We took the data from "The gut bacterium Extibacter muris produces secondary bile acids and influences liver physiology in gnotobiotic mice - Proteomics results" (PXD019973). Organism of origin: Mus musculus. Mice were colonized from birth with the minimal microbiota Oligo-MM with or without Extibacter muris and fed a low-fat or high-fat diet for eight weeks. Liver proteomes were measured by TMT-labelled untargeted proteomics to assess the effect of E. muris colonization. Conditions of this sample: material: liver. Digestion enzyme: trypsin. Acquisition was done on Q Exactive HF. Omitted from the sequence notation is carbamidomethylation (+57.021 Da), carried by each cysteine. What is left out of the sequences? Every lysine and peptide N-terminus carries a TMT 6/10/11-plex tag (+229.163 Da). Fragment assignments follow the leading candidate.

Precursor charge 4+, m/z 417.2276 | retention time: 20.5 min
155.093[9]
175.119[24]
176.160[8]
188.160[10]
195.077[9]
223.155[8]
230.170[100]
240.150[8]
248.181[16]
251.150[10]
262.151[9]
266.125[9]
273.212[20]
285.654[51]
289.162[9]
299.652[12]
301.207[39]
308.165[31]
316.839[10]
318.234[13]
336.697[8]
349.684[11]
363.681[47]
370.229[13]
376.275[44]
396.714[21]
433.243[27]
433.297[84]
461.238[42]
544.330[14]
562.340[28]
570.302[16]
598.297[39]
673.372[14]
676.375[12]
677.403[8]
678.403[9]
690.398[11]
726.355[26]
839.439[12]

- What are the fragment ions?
  y1 +K at 376.28 | y2 +G at 433.30 | y3 +E at 562.34 | y4 +Q at 690.40 | b1 +A at 301.21 | b2 +C at 461.24 | b3 +H at 598.30 | b3++ at 299.65 | b4 +Q at 726.36 | b4++ at 363.68 | b5 +L at 839.44 | y3-H2O at 544.33 | y4-NH3 at 673.37 | y4-H2O++ at 336.70 | a1 at 273.21 | a2 at 433.24 | a3 at 570.30 | internal LH-CO at 223.16 | internal LH at 251.15 | internal HQ at 266.13 | cleaved tag at 230.17

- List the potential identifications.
  1. ACHQLHQEGK (0.99)